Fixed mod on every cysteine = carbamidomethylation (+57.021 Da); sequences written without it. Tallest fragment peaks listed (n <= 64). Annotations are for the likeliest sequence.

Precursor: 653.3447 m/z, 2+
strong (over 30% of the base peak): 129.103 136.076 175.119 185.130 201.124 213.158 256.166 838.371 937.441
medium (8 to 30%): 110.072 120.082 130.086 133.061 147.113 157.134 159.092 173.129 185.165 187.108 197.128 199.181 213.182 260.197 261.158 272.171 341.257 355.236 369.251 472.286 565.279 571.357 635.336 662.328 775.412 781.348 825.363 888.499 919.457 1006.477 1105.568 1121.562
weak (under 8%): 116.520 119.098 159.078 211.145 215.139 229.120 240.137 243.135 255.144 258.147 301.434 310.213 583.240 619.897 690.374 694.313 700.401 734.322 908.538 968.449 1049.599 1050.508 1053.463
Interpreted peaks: 175.12 y1; 565.28 y4; 694.31 y5; 781.35 y6; 838.37 y7; 937.44 y8; 1121.56 y10; 185.13 b2; 256.17 b3; 369.25 b4; 888.50 b9; 157.13 a2; 341.26 a4; 120.08 immonium F
Suggested sequence: ALALVGSEFQDR 0.99
Modifications: none
Chemical formula: C57H92N16O19
Theoretical neutral mass: 1304.6725 Da
Precursor error: +1.8 ppm
Matched intensity: 38%
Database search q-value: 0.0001
Neutral mass: 1304.675 Da
Stretches of unproven order: A1-L2, Q10-D11

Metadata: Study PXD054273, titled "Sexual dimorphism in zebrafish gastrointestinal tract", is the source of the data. In terms of species, the sample is from Danio rerio. Experimental condition: material: gastrointestinal tract. Cleaved with trypsin. Acquisition details: instrument Q Exactive HF, fragmentation HCD.